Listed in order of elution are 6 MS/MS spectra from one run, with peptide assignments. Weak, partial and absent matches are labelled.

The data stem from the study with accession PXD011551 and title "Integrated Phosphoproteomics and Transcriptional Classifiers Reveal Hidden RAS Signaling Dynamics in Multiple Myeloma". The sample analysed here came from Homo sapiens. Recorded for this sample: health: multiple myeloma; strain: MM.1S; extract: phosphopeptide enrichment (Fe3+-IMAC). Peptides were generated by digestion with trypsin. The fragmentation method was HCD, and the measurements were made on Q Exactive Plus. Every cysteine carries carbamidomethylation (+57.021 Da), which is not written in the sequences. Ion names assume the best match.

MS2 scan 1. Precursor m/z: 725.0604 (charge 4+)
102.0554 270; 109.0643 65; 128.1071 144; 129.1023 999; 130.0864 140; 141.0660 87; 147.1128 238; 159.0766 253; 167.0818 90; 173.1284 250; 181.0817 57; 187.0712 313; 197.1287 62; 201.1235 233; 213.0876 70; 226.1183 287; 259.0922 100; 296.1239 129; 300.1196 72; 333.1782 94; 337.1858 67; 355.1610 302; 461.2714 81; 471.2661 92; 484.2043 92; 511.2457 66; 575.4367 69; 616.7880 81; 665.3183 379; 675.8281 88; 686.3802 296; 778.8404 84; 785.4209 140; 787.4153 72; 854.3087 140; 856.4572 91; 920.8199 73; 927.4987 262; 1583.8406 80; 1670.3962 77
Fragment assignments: 147.1128 y1, 333.1782 y3, 461.2714 y4, 686.3802 y6, 616.7880 y11++, 665.3183 y12++, 201.1235 b2, 129.1023 y1-H2O, 130.0864 y1-NH3, 173.1284 a2, 300.1196 int(PDS), 355.1610 int(PQE), 484.2043 int(PQEE), 102.0554 imm. E
Top hit: VTPQEEADS(ph)DVGEEPDSENTPQKADK selected as M+2 (0.85) or VT(ph)PQEEADSDVGEEPDSENTPQKADK selected as M+2 (0.05)
The peaks do not settle the modification site.

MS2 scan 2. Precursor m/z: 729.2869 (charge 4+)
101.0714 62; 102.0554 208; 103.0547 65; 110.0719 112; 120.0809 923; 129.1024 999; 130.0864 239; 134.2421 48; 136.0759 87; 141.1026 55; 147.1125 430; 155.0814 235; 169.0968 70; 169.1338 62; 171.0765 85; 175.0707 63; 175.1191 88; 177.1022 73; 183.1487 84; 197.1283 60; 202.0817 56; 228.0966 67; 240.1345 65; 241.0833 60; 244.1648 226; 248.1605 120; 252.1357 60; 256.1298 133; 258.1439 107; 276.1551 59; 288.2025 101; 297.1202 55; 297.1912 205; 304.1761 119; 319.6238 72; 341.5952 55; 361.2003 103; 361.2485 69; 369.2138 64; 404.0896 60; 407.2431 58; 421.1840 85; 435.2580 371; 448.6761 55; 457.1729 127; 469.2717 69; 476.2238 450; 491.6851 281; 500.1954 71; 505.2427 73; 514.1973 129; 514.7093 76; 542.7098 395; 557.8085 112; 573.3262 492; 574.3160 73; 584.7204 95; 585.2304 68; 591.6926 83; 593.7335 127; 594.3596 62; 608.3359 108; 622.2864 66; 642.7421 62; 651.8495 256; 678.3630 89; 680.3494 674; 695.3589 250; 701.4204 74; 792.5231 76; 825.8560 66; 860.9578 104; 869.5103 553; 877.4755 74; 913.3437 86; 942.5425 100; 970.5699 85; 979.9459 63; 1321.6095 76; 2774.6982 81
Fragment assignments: 147.1125 y1, 276.1551 y2, 573.3262 y5, 701.4204 y6, 869.5103 y8, 435.2580 y8++, 970.5699 y9, 557.8085 y11++, 608.3359 y12++, 651.8495 y13++, 695.3589 y14++, 304.1761 b2, 361.2003 b3, 476.2238 b4, 129.1024 y1-H2O, 130.0864 y1-NH3, 258.1439 y2-H2O, 297.1912 int(PAK), 594.3596 int(PAKPTV), 102.0554 imm. E, 120.0809 imm. F
Top hit: RFGDS(ph)S(ph)DS(ph)DNGFSSTGSTPAKPTVEK (0.85)

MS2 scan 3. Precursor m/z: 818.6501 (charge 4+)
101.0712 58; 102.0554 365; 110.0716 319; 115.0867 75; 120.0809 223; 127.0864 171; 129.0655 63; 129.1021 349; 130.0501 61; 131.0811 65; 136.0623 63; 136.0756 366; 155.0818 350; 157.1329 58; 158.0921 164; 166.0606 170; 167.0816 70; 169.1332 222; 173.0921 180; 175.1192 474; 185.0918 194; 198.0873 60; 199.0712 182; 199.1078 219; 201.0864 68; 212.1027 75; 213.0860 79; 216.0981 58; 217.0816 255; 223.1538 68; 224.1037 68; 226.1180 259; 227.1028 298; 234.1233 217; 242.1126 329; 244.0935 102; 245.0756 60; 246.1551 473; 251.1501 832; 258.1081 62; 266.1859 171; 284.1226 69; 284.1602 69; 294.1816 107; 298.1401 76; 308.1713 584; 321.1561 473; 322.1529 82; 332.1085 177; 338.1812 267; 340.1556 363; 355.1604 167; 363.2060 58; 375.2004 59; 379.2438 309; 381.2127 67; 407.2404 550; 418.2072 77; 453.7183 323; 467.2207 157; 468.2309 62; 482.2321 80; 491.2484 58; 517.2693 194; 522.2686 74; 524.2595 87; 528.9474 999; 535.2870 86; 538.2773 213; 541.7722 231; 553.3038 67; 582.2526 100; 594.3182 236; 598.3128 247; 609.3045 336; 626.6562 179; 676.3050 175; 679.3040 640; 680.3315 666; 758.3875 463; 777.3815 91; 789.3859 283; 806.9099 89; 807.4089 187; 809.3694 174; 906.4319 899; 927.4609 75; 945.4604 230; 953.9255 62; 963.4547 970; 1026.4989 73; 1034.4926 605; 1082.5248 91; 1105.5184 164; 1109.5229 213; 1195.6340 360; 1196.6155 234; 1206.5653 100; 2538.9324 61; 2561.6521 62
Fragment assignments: 175.1192 y1, 246.1551 y2, 375.2004 y3, 522.2686 y4, 609.3045 y5, 680.3315 y6, 809.3694 y7, 906.4319 y8, 453.7183 y8++, 963.4547 y9, 482.2321 y9++, 1034.4926 y10, 1105.5184 y11, 1206.5653 y12, 251.1501 b2, 308.1713 b3, 407.2404 b4, 777.3815 b8, 945.4604 b10, 1082.5248 b11, 541.7722 b11++, 1195.6340 b12, 598.3128 b12++, 158.0921 y1-NH3, 927.4609 b10-H2O, 758.3875 b16-H3PO4++, 806.9099 b17-H3PO4++, 223.1538 a2, 379.2438 a4, 101.0712 int(AG-CO), 127.0864 int(GP-CO), 129.0655 int(AG), 155.0818 int(GP), 167.0816 int(PS-H2O), 173.0921 int(AT), 185.0918 int(PS), 199.0712 int(SE-H2O), 199.1078 int(PE-CO), 201.0864 int(EA), 217.0816 int(SE), 226.1180 int(GPA), 227.1028 int(PE), 284.1226 int(EGP), 284.1602 int(VPS), 294.1816 int(PPV), 298.1401 int(PEA), 355.1604 int(EGPA), 381.2127 int(PPVS), 102.0554 imm. E, 110.0716 imm. H, 120.0809 imm. F, 807.4089 b17-H3PO4++ isotope
Top hit: LHGVPSEGPAHIPPGS(ph)PPVSATAAGPEASFEAR selected as M+1 (0.99)

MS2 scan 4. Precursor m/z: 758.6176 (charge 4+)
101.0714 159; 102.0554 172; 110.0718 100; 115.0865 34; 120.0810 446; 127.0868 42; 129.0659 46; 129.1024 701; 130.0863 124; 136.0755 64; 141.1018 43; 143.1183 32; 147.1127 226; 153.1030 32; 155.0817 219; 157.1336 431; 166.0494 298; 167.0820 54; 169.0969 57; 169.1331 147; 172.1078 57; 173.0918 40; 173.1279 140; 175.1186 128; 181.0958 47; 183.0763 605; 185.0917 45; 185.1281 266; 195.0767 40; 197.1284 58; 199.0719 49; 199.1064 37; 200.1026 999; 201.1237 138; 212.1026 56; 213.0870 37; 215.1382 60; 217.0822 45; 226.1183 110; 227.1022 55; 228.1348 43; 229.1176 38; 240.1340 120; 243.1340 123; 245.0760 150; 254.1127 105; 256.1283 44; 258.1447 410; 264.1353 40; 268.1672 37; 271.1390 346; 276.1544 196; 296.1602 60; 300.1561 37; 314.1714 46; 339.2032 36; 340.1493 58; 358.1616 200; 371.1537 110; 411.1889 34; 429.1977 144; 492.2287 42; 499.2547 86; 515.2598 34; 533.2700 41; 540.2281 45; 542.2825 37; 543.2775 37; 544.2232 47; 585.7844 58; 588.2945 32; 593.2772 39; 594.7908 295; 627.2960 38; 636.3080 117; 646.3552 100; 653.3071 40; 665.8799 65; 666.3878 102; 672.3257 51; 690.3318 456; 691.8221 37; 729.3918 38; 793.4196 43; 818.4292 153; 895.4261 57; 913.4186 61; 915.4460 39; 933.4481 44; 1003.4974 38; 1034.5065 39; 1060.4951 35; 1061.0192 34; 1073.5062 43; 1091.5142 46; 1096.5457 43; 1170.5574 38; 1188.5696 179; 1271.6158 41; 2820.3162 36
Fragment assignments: 147.1127 y1, 276.1544 y2, 492.2287 y4, 593.2772 y5, 690.3318 y6, 818.4292 y7, 933.4481 y8, 1034.5065 y9, 1091.5142 y10, 1188.5696 y11, 594.7908 y11++, 672.3257 y17+++, 200.1026 b2, 271.1390 b3, 129.1024 y1-H2O, 130.0863 y1-NH3, 258.1447 y2-H2O, 915.4460 y8-H2O, 1073.5062 y10-H2O, 1170.5574 y11-H2O, 585.7844 y11-H2O++, 1271.6158 y12-H3PO4, 636.3080 y12-H3PO4++, 1061.0192 y19-H3PO4++, 1096.5457 y20-H3PO4++, 183.0763 b2-NH3, 254.1127 b3-NH3, 913.4186 b16-NH3++, 172.1078 a2, 127.0868 int(PG-CO), 129.0659 int(AG), 155.0817 int(PG), 157.1336 int(AL-CO), 181.0958 int(PT-H2O), 185.1281 int(AL), 199.0719 int(TD-H2O), 199.1064 int(PT), 201.1237 int(DL-CO), 215.1382 int(LE-CO), 217.0822 int(TD), 229.1176 int(DL), 243.1340 int(LE), 245.0760 int(ED), 256.1283 int(PGT), 296.1602 int(ALE-H2O), 300.1561 int(DLA), 314.1714 int(ALE), 340.1493 int(LED-H2O), 358.1616 int(LED), 371.1537 int(PGTD), 429.1977 int(ALED), 544.2232 int(PTTDE), 101.0714 imm. Q, 102.0554 imm. E, 120.0810 imm. F
Top hit: AQALEDLAGFKELFQT(ph)PGTDKPTTDEK selected as M+1 (0.99)

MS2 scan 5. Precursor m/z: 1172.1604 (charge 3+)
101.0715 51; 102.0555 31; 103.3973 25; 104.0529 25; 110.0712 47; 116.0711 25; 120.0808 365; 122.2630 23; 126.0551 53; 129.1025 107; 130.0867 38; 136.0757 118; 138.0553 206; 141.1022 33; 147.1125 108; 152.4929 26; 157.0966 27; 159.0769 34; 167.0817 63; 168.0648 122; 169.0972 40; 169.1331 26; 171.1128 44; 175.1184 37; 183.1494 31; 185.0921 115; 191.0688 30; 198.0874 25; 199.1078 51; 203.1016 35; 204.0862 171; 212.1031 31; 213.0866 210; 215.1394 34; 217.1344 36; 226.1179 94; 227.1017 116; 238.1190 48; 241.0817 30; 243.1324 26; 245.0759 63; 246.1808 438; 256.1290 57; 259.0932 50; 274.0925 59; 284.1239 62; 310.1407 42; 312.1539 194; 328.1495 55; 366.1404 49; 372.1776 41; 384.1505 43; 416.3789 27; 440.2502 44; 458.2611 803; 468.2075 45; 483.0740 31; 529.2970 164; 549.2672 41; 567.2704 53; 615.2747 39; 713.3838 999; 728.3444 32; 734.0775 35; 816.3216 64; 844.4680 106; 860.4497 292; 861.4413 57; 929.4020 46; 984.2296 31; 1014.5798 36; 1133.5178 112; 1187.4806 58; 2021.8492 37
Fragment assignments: 147.1125 y1, 246.1808 y2, 458.2611 y4, 529.2970 y5, 713.3838 y7, 860.4497 y8, 171.1128 b2, 129.1025 y1-H2O, 130.0867 y1-NH3, 440.2502 y4-H2O, 141.1022 int(AP-CO), 157.0966 int(PS-CO), 159.0769 int(SA), 167.0817 int(PS-H2O), 169.0972 int(AP), 185.0921 int(PS), 199.1078 int(PE-CO), 203.1016 int(TT), 213.0866 int(PD), 215.1394 int(EL-CO), 227.1017 int(PE), 238.1190 int(PSA-H2O), 241.0817 int(EE-H2O), 243.1324 int(EL), 256.1290 int(PSA), 259.0932 int(EE), 284.1239 int(APD), 310.1407 int(PET-H2O), 312.1539 int(PDV), 328.1495 int(PET), 372.1776 int(EEL), 468.2075 int(PSAPD), 102.0555 imm. E, 120.0808 imm. F
Top hit: IGFPETTEEELEEIAS(ph)ENS(ph)DCIFPSAPDVK selected as M+1 (0.45) or IGFPET(ph)TEEELEEIASENS(ph)DCIFPSAPDVK selected as M+1 (0.15) or IGFPETT(ph)EEELEEIASENS(ph)DCIFPSAPDVK selected as M+1 (0.15) or IGFPET(ph)TEEELEEIAS(ph)ENSDCIFPSAPDVK selected as M+1 (0.05)
The peaks do not settle the modification site.

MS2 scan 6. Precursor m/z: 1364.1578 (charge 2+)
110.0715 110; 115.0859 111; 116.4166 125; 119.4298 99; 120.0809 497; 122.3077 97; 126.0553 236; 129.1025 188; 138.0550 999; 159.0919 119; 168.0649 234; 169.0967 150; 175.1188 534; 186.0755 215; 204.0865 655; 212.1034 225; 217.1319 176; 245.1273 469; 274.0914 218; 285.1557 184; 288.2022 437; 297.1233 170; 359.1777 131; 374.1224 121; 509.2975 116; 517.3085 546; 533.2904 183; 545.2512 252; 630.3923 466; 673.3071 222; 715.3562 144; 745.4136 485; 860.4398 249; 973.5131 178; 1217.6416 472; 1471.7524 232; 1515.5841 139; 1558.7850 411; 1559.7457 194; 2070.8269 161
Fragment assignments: 175.1188 y1, 288.2022 y2, 517.3085 y4, 630.3923 y5, 745.4136 y6, 860.4398 y7, 1217.6416 y10, 285.1557 b3, 715.3562 b6, 1471.7524 y13-H3PO4, 1558.7850 y14-H3PO4, 212.1034 int(NP), 217.1319 int(PF-CO), 245.1273 int(PF), 545.2512 int(NPFW), 673.3071 int(PFWNQ), 120.0809 imm. F, 159.0919 imm. W
Top hit: VANPFWNQLSAS(ph)NPFLDDITQLR selected as M+1 (0.95) or VANPFWNQLS(ph)ASNPFLDDITQLR selected as M+1 (0.05)
The peaks do not settle the modification site.